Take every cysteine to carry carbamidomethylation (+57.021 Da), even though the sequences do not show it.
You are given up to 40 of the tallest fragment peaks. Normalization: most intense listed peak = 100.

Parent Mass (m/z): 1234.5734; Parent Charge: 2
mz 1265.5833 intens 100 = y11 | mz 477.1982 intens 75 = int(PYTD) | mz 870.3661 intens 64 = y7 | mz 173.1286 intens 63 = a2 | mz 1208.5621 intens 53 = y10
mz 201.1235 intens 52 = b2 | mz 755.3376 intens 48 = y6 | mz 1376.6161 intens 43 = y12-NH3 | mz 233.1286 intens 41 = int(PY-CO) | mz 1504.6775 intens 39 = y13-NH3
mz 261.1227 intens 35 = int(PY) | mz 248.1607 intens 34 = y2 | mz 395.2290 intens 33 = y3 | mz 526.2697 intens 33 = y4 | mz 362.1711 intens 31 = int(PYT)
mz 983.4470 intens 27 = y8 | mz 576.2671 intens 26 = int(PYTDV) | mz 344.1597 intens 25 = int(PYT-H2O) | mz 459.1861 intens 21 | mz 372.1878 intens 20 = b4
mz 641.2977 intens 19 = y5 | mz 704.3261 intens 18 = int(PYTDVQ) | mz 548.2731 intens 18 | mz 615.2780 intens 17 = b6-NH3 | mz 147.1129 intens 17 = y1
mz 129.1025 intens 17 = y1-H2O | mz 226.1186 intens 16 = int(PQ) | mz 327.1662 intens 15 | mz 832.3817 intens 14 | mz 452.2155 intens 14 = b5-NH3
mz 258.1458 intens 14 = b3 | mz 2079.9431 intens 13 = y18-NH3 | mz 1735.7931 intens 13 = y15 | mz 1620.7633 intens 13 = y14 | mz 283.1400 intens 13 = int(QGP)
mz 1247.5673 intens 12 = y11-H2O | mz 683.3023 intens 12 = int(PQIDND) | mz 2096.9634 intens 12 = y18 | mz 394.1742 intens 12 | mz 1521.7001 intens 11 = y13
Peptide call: TVGNPYTDVQQGPQIDNDMFTK
Chance of being right: 99%
Next best: none close
Modified residues: none
Theoretical neutral mass: 2467.1326 Da
Error: -0.1 ppm
Share of listed intensity explained: 93%
Bond coverage: 16 of 21
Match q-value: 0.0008
Observed mass: 2467.132 Da

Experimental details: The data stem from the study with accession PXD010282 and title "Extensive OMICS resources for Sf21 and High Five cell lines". The study's record names Spodoptera frugiperda and Trichoplusia ni. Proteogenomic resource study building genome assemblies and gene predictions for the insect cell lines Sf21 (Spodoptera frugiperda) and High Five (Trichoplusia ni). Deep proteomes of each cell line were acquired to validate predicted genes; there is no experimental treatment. Sample conditions: strain: Sf21; material: cells; extract: tryptic peptides, high pH reversed-phase prefractionated; method: MaxQuant Andromeda peak list, HCD FTMS. enzyme=trypsin. These are deconvoluted peaks, so an ion of higher charge, the precursor included, can appear at its 1+ m/z.